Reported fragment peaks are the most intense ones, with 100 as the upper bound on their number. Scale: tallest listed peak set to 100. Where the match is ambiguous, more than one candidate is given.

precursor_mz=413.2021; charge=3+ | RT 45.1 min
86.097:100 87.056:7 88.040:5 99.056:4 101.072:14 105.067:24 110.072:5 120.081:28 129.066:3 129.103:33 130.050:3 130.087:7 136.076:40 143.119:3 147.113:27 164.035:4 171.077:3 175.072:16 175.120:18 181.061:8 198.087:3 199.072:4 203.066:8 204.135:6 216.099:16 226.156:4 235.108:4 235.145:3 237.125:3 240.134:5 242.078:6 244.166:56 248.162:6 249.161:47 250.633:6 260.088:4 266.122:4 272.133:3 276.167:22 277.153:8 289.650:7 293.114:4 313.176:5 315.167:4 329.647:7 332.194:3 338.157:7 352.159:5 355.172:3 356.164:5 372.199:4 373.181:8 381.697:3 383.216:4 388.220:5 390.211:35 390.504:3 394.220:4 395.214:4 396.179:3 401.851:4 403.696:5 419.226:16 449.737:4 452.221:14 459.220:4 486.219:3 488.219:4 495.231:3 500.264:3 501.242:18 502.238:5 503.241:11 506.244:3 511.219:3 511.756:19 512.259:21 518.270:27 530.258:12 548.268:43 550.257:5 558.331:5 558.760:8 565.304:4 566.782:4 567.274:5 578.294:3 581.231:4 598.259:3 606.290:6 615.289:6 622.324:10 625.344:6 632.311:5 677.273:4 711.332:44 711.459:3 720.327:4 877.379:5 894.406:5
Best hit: SQKDFNQNTR [confident]
Modified residues: none
Chemical formula: C50H80N18O19
Precursor mass error: -0.2 ppm
Share of listed intensity explained: 30%
Cleavages seen: 8 of 9
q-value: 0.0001
Species: Saccharomyces cerevisiae
Measured neutral mass: 1236.584 Da
Peak assignments:
ion	m/z
y3	390.211
F immonium	120.081
y4	518.270
y2	276.167
y8^2 iso1	512.259
y8^2	511.756
y1	175.120
y4-NH3	501.242
b2	216.099
Q immonium	101.072
y8-NH3^2	503.241
y3-NH3	373.181
N immonium	87.056
b5	606.290
y4-H2O^2	250.633
y5-NH3	615.289
y7	894.406
D immonium	88.040
y5	632.311
b6-NH3^2	352.159
y9-NH3^2	567.274
y7-NH3	877.379
b4	459.220
b2-NH3	199.072
y9-H2O^2	566.782
b6	720.327
y3-H2O	372.199
y4-H2O	500.264
a5	578.294
b2-H2O	198.087

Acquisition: Organism(s): Saccharomyces cerevisiae. The study asks how nucleocytoplasmic shuttling of the yeast mRNA decay factor Xrn1, imported by the karyopherin Kap120 through two nuclear localization sequences, controls mRNA synthesis and decay. Proteomics runs profile the interactome of FLAG-tagged Xrn1 purified from yeast. Sample details: treatment: anti-FLAG pull-down (bait Xrn1-FLAG); extract: SDS-PAGE in-gel tryptic digest. Proteins were digested with trypsin. Run on Q Exactive, fragmented with HCD.